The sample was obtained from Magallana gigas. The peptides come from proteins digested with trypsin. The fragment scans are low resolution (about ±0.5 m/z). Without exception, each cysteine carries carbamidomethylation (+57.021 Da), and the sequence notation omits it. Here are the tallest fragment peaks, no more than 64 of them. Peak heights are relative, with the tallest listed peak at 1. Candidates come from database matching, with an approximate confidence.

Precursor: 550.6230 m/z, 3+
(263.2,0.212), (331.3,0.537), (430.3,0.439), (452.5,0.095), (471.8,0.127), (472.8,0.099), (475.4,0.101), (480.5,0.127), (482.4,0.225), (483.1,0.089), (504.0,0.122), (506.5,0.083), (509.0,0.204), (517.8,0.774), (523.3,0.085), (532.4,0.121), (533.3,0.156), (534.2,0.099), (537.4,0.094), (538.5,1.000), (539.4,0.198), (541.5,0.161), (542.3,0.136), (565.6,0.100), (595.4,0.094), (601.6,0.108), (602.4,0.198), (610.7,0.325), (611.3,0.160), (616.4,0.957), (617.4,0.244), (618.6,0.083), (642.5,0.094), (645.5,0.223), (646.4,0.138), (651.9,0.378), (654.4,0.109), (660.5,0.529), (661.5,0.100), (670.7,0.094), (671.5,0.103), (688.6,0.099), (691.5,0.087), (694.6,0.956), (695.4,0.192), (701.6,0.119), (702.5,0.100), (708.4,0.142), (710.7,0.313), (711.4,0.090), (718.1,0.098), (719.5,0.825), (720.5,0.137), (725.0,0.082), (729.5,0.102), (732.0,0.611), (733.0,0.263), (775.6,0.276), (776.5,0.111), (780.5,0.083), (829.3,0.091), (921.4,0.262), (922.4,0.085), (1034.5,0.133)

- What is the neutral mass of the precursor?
  That works out to 1648.847 Da: (m/z − 1.00728) × 3.

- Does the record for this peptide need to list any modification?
  No modification to report.

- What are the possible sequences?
  VIFDTGSSNLWVPSK
Assignment confidence: 0.99

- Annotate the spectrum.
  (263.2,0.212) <?>, (331.3,0.537) <y3>, (430.3,0.439) <y4>, (452.5,0.095) <?>, (471.8,0.127) <?>, (472.8,0.099) <?>, (475.4,0.101) <b4>, (480.5,0.127) <?>, (482.4,0.225) <?>, (483.1,0.089) <?>, (504.0,0.122) <?>, (506.5,0.083) <?>, (509.0,0.204) <?>, (517.8,0.774) <b10 2+>, (523.3,0.085) <?>, (532.4,0.121) <?>, (533.3,0.156) <?>, (534.2,0.099) <?>, (537.4,0.094) <?>, (538.5,1.000) <?>, (539.4,0.198) <?>, (541.5,0.161) <?>, (542.3,0.136) <?>, (565.6,0.100) <?>, (595.4,0.094) <?>, (601.6,0.108) <?>, (602.4,0.198) <?>, (610.7,0.325) <b11 2+>, (611.3,0.160) <?>, (616.4,0.957) <y5>, (617.4,0.244) <y5 iso1>, (618.6,0.083) <?>, (642.5,0.094) <?>, (645.5,0.223) <?>, (646.4,0.138) <?>, (651.9,0.378) <?>, (654.4,0.109) <?>, (660.5,0.529) <b12 2+>, (661.5,0.100) <?>, (670.7,0.094) <?>, (671.5,0.103) <?>, (688.6,0.099) <?>, (691.5,0.087) <?>, (694.6,0.956) <?>, (695.4,0.192) <?>, (701.6,0.119) <?>, (702.5,0.100) <?>, (708.4,0.142) <?>, (710.7,0.313) <?>, (711.4,0.090) <?>, (718.1,0.098) <?>, (719.5,0.825) <y13 2+>, (720.5,0.137) <?>, (725.0,0.082) <?>, (729.5,0.102) <y6>, (732.0,0.611) <?>, (733.0,0.263) <?>, (775.6,0.276) <?>, (776.5,0.111) <?>, (780.5,0.083) <?>, (829.3,0.091) <?>, (921.4,0.262) <b9>, (922.4,0.085) <b9 iso1>, (1034.5,0.133) <b10>